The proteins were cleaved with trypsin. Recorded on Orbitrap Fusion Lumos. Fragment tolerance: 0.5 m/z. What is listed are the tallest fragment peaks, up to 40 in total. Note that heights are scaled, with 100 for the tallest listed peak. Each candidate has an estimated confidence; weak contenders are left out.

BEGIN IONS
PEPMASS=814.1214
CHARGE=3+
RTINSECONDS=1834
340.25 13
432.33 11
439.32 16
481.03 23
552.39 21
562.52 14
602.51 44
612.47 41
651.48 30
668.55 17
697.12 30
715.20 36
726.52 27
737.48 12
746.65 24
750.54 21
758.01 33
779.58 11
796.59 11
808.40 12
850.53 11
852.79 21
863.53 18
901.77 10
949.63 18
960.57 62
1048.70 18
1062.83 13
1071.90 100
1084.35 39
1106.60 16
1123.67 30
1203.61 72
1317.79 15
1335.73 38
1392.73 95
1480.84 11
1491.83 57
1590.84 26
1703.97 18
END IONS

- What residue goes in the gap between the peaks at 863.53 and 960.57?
  The match is proline (P): gap 97.04, residue mass 97.05.

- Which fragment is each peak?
  y5 at 612.47, y6 at 726.52, y7 at 863.53, y7²⁺ at 432.33, y8 at 960.57, y8²⁺ at 481.03, y9 at 1123.67, y9²⁺ at 562.52, y11 at 1335.73, y11²⁺ at 668.55, y12 at 1392.73, y12²⁺ at 697.12, y13 at 1491.83, y13²⁺ at 746.65, y14 at 1590.84, y15 at 1703.97, y15²⁺ at 852.79, y20²⁺ at 1071.90, y20³⁺ at 715.20, b8 at 737.48, b9 at 850.53, b10 at 949.63, b11 at 1048.70, b14 at 1317.79, b15 at 1480.84, y9-NH3 at 1106.60, y20-H2O²⁺ at 1062.83, precursor-H2O³⁺ at 808.40

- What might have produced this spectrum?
  VAKPGGQVLVVGPDYPHNPVLQR [99%]

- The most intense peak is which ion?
  m/z 1071.90: y20²⁺, the last 20 residues (PGGQVLVVGPDYPHNPVLQR), charge 2+.

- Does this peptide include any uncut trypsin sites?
  None.